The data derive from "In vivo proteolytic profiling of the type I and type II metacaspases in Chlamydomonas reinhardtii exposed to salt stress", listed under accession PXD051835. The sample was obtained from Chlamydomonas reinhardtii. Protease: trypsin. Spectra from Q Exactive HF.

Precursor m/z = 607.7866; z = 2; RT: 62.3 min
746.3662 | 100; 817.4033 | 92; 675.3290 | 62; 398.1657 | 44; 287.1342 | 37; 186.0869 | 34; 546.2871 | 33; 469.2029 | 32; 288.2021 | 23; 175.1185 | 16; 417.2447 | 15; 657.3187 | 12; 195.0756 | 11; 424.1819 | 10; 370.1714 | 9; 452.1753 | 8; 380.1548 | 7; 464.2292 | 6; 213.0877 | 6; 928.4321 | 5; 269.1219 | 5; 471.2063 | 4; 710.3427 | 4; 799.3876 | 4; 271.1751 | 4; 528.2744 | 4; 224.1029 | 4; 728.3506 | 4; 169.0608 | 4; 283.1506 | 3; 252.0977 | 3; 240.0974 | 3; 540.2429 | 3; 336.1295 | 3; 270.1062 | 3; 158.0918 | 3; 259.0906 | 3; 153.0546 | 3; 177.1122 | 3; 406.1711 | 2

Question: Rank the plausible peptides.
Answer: (pyro)-QTGQAAEEELR (confidence 99%)

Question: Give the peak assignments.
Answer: 746.3662: y6; 817.4033: y7; 675.3290: y5; 398.1657: b4; 287.1342: int. TGQ; 186.0869: int. GQ; 546.2871: y4; 469.2029: b5; 288.2021: y2; 175.1185: y1; 417.2447: y3; 657.3187: y5-H2O; 195.0756: b2-H2O; 370.1714: a4; 452.1753: b5-NH3; 380.1548: b4-H2O; 464.2292: y8-H2O++; 213.0877: b2; 928.4321: y8-NH3; 269.1219: int. TGQ-H2O; 799.3876: y7-H2O; 271.1751: y2-NH3; 528.2744: y4-H2O; 728.3506: y6-H2O; 252.0977: b3-H2O; 540.2429: b6; 270.1062: b3; 158.0918: y1-NH3; 259.0906: int. EE

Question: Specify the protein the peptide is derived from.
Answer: Cwf15/Cwc15 cell cycle control protein (CHLRE_24g755447v5, A0A2K3CN43), residues 45 to 55.

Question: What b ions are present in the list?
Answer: b2, b3, b4, b5 and b6.